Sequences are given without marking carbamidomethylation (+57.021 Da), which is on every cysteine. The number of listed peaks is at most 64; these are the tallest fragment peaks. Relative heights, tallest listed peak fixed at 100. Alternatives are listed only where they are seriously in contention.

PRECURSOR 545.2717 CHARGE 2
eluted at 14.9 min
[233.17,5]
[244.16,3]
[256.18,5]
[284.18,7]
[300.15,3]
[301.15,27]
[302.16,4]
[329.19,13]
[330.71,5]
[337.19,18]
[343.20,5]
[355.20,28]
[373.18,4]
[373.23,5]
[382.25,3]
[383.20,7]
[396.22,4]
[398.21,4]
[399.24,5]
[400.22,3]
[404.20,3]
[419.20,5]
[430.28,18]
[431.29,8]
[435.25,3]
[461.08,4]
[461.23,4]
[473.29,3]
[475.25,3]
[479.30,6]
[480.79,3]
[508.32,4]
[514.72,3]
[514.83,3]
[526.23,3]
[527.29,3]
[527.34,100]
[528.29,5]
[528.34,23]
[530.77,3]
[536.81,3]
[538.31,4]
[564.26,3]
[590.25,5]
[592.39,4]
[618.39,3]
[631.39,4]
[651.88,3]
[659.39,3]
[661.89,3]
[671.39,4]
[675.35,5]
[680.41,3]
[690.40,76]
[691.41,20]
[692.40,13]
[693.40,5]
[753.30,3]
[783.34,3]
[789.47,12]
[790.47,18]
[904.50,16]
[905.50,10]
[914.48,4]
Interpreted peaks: 284.18 [b3-NH3], 301.15 [b3], 382.25 [b4-H2O], 383.20 [b4-NH3], 400.22 [b4], 430.28 [y3], 527.34 [y4], 528.29 [y4 M+1], 690.40 [y5], 691.41 [y5 M+1], 789.47 [y6], 904.50 [y7], 905.50 [y7 M+1]
Sequence: ANDVYPPWK (confident)
Mass error: -0.2 ppm | Share of listed intensity explained: 52% | Observed mass: 1088.529 Da | Peptide ends: one end was not made by the enzyme

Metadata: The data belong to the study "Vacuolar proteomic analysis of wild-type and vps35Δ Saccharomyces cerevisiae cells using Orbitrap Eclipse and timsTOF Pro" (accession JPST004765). The origin of the sample is Saccharomyces cerevisiae. Conditions of this sample: strain: BY4741; material: isolated vacuoles; genotype: wild type; time: stationary phase. Protease: trypsin. Expect fragment mass errors of up to 0.5 m/z.